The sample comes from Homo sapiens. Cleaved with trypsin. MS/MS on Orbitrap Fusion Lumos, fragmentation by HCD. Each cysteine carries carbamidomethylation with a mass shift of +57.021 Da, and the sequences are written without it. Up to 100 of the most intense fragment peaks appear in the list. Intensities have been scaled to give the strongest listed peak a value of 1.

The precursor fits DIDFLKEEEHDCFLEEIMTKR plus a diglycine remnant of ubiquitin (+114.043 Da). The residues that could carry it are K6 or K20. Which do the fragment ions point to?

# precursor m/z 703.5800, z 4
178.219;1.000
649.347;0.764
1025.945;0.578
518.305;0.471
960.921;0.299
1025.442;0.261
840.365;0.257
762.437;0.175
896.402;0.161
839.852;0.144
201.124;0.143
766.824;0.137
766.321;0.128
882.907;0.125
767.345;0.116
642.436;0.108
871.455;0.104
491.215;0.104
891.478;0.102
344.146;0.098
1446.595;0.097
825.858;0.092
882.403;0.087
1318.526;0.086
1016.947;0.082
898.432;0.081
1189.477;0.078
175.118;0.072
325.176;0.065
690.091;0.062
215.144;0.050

When tested against y3 at 518.305, y4 at 649.347 and b15(2+) at 960.921, the placement at K20 holds and the placement at K6 does not. The site is K20, and the peptide is written DIDFLKEEEHDCFLEEIMTK[GG]R.

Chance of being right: 0.99
Interpreted peaks: 175.118 (y1), 201.124 (a2), 325.176 (y4(2+)), 344.146 (b3), 491.215 (b4), 518.305 (y3), 649.347 (y4), 762.437 (y5), 766.321 (b12(2+)), 766.824 (b12(2+) iso1), 839.852 (b13(2+)), 891.478 (y6), 896.402 (b14(2+)), 960.921 (b15(2+)), 1025.442 (b16(2+)), 1025.945 (b16(2+) iso1)